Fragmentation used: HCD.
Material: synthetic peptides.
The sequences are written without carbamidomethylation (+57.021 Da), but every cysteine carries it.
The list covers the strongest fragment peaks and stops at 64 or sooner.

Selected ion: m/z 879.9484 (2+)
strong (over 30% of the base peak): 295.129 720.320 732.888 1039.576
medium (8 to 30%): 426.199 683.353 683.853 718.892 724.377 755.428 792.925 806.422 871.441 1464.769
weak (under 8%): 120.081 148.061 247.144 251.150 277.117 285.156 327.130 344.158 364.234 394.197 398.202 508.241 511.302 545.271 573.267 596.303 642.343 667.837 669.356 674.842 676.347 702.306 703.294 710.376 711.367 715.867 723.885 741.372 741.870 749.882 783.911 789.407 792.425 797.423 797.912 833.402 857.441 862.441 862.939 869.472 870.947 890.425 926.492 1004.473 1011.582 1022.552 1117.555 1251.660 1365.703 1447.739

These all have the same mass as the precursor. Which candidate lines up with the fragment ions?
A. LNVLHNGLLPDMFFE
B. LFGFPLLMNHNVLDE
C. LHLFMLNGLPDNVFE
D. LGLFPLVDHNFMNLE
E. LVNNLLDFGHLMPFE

C

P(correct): 0.99
Peak labels: 120.081 = imm F, 148.061 = y1, 247.144 = internal VF, 251.150 = b2, 277.117 = y2-H2O, 285.156 = internal LNG, 295.129 = y2, 327.130 = internal PDN, 364.234 = b3, 394.197 = y3, 426.199 = internal PDNV, 508.241 = y4, 511.302 = b4, 573.267 = internal PDNVF, 642.343 = b5, 674.842 = b12-NH3++, 683.353 = b12++, 683.853 = b12++ iso1, 702.306 = y6-H2O, 703.294 = y6-NH3, 720.320 = y6, 723.885 = b13-H2O++, 724.377 = b13-NH3++, 732.888 = b13++, 755.428 = b6, 797.423 = b14-H2O++, 797.912 = b14-NH3++, 806.422 = b14++, 833.402 = y7, 869.472 = b7, 870.947 = parent-H2O++, 871.441 = parent-NH3++, 890.425 = y8, 926.492 = b8, 1004.473 = y9, 1011.582 = a9, 1022.552 = b9-NH3, 1039.576 = b9, 1117.555 = y10, 1251.660 = b11, 1365.703 = b12, 1447.739 = b13-NH3, 1464.769 = b13